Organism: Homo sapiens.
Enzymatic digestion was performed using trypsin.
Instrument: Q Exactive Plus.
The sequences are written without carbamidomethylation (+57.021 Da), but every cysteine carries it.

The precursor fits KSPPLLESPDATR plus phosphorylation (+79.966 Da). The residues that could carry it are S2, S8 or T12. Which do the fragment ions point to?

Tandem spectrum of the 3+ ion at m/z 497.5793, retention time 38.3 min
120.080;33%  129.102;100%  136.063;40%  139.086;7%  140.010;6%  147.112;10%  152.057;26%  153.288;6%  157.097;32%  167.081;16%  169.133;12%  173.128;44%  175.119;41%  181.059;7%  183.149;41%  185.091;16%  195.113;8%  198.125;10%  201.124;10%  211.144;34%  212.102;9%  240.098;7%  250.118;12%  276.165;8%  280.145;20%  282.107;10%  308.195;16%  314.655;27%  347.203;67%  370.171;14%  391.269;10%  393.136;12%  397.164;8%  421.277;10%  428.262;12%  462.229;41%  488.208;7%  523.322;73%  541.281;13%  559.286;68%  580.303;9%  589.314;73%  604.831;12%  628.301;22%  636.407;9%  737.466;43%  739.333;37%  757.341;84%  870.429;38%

Site = S8; peptide = KSPPLLES[+79.9663]PDATR. The modification must be on S8, not on T12, to fit y3 at 347.203, y4 at 462.229 and y5 at 559.286. The assignment to S8 agrees with b3^2 at 157.097, b5 at 523.322 and b6 at 636.407, while the assignment to S2 does not.

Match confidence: almost certain
Ions assigned: 175.12 [y1], 276.17 [y2], 347.20 [y3], 462.23 [y4], 559.29 [y5], 280.15 [y5^2], 157.10 [b3^2], 523.32 [b5], 636.41 [b6], 628.30 [y6-H3PO4], 314.66 [y6-H3PO4^2], 757.34 [y7-H3PO4], 870.43 [y8-H3PO4], 589.31 [y11-H3PO4^2], 198.13 [b2-H2O], 167.08 [SP-H2O internal], 183.15 [PL-CO internal], 185.09 [SP internal], 195.11 [PP internal], 211.14 [PL internal], 308.20 [PPL internal], 421.28 [PPLL internal]